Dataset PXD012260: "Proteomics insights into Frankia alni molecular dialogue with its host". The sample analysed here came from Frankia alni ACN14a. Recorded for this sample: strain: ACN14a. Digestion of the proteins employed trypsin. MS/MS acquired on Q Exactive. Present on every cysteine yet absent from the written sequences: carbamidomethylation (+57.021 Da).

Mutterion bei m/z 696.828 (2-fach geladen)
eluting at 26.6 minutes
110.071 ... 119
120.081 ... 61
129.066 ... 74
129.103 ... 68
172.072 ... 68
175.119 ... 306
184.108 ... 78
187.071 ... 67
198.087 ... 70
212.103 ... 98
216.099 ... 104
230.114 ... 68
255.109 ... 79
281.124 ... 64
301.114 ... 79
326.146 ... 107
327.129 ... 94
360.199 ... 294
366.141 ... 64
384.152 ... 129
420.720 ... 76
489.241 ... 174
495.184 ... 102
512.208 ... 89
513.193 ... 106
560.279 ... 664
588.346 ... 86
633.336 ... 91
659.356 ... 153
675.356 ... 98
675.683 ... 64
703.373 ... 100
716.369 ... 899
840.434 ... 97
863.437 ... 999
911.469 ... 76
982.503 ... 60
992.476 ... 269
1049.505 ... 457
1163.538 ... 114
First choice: AGTNGEFGVAEGQR (secure)
Molecular formula: C57H89N19O22
Theoretical neutral mass: 1391.6430 Da
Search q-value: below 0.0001
Annotated peaks: 120.081: Imm-F, 129.066: b2+, 172.072: int. NG, 175.119: y1+, 187.071: int. GE, 198.087: int. TN-H2O, 212.103: b3-H2O+, 216.099: int. TN, 230.114: b3+, 301.114: int. NGE, 326.146: b4-H2O+, 327.129: b4-NH3+, 360.199: y3+, 384.152: b5-NH3+, 489.241: y4+, 512.208: b6-H2O+, 513.193: b6-NH3+, 560.279: y5+, 716.369: y7+, 863.437: y8+, 992.476: y9+, 1049.505: y10+, 1163.538: y11+
Apparently also in the isolation window: TRASM(ox)TAEQLAAHDATLQR [z=3] - 588.346: y5+, 703.373: y6+, 840.434: y7+, 911.469: y8+, 982.503: y9+